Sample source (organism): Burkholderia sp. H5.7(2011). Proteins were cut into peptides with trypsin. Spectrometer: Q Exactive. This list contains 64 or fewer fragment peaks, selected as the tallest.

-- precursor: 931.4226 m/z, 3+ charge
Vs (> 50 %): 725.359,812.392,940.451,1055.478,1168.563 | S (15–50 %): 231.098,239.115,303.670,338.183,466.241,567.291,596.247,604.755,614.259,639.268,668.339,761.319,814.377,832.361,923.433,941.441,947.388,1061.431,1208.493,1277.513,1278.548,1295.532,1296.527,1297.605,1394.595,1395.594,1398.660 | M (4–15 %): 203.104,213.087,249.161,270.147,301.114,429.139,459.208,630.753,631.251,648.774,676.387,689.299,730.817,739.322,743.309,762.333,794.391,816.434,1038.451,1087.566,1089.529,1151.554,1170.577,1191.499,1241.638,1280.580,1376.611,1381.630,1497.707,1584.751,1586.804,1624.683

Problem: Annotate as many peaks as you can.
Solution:
| m/z | ion |
|---|---|
| 203.104 | internal TT |
| 213.087 | internal PD |
| 231.098 | internal TE |
| 239.115 | b2 |
| 301.114 | internal ADN |
| 338.183 | y2 |
| 459.208 | internal TELD |
| 466.241 | y3 |
| 567.291 | y4 |
| 596.247 | b5-H2O |
| 604.755 | b10^2 |
| 614.259 | b5 |
| 639.268 | b11-H2O^2 |
| 668.339 | y5 |
| 689.299 | b12-NH3^2 |
| 725.359 | y6 |
| 739.322 | b13-H2O^2 |
| 743.309 | b6-H2O |
| 761.319 | b6 |
| 794.391 | y7-H2O |
| 812.392 | y7 |
| 832.361 | b7 |
| 923.433 | y16^2 |
| 940.451 | y8 |
| 947.388 | b8 |
| 1038.451 | y9-NH3 |
| 1055.478 | y9 |
| 1061.431 | b9 |
| 1168.563 | y10 |
| 1208.493 | b10 |
| 1277.513 | b11-H2O |
| 1280.580 | y11-NH3 |
| 1295.532 | b11 |
| 1296.527 | b11+i |
| 1297.605 | y11 |
| 1376.611 | b12-H2O |
| 1381.630 | y12-NH3 |
| 1394.595 | b12 |
| 1395.594 | b12+i |
| 1398.660 | y12 |
| 1497.707 | y13 |
| 1584.751 | y14 |
| 1624.683 | b14 |

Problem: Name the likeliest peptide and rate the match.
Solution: HTPDYFADNFSVTELDQSGTTQYR
Estimated probability: 99%

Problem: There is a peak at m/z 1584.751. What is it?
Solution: m/z 1584.751 corresponds to y14, i.e. the last 14 residues (SVTELDQSGTTQYR), charge 1+.

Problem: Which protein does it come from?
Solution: LPS export ABC transporter periplasmic protein LptC (lptC, A0A2S8I6R7, Burkholderia cepacia), residues 44 to 67; number of other genes with the same peptide: 9.